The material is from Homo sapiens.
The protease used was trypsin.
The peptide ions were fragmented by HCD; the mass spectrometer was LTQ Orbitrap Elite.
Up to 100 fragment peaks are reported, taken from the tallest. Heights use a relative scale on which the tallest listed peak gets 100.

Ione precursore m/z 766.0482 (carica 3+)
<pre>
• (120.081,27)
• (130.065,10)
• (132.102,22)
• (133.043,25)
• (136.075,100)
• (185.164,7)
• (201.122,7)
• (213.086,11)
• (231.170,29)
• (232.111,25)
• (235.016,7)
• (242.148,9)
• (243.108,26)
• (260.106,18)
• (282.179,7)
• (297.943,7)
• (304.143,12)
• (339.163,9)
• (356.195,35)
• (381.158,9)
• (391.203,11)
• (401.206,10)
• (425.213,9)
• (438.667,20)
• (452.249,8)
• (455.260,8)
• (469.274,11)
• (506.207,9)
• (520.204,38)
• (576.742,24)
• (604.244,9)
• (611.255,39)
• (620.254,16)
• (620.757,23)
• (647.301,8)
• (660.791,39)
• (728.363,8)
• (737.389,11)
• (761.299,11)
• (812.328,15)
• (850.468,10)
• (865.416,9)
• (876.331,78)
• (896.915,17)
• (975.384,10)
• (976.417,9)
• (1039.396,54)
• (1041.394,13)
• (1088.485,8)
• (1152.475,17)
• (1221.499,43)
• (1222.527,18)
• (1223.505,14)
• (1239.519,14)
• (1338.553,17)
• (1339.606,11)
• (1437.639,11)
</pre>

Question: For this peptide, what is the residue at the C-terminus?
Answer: The residue is leucine or isoleucine (L/I).

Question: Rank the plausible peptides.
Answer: RM[Oxidation]PC[Carbamidomethyl]AEDYLSVVLNQLC[Carbamidomethyl]VL 90%

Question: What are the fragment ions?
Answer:
132.102: y1
133.043: immonium C(cam)
136.075: immonium Y
201.122: internal-LS
231.170: y2
232.111: internal-C[Carbamidomethyl]V-CO
242.148: internal-QL
243.108: internal-NQ
260.106: internal-C[Carbamidomethyl]V
304.143: b2
356.195: internal-LNQ
381.158: b6^2
391.203: y3
438.667: b7^2
455.260: internal-VLNQ
469.274: internal-LNQL
520.204: b8^2
576.742: b9^2
611.255: b10-H2O^2
620.254: b10^2
620.757: b10^2 M+1
660.791: b11-H2O^2
761.299: b6
812.328: b7-CH4SO
876.331: b7
896.915: b15^2
1039.396: b8
1088.485: b9-CH4SO
1152.475: b9
1221.499: b10-H2O
1239.519: b10
1437.639: b12

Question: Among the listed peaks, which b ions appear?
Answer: b2, b6, b7, b8, b9, b10, b12 and b15.